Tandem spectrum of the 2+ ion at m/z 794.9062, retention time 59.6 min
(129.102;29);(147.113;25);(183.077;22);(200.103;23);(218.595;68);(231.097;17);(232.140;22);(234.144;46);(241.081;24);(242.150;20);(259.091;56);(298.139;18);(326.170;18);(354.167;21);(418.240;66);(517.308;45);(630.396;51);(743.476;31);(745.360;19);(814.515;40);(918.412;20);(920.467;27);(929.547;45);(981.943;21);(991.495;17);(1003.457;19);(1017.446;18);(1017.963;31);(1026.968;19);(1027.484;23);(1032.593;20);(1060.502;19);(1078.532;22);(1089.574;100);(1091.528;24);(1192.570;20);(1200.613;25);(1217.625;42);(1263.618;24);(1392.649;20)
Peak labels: 232.140 [y2 +GR]; 418.240 [y4 +SV]; 517.308 [y5 +V]; 630.396 [y6 +L]; 743.476 [y7 +L]; 814.515 [y8 +A]; 929.547 [y9 +D]; 1089.574 [y10 +C[Carbamidomethyl]]; 1217.625 [y11 +Q]; 259.091 [b2 +EE]; 1200.613 [y11-NH3]; 241.081 [b2-H2O]; 354.167 [b3-H2O]; 231.097 [a2]; 242.150 [internal-IQ]
Hits:
- EEIQC[Carbamidomethyl]DALLVSVGR | 0.99
Modified residues: carbamidomethylation on C5
Error: +3.3 ppm
Backbone bonds with an ion: 10 of 13
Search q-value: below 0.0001
Species: Drosophila melanogaster
Precursor neutral mass: 1587.798 Da
Likely interfering peptide: VPEANSAWMDTVIR (2+), giving 326.170 [b3]; 920.467 [y7]; 991.495 [y8]; 1078.532 [y9]; 1192.570 [y10]; 1263.618 [y11]; 1392.649 [y12]

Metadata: This one is from Drosophila melanogaster. Experimental condition: material: flight muscle. The proteins underwent trypsin digestion. The spectra come from Q Exactive HF, and fragmentation was by HCD.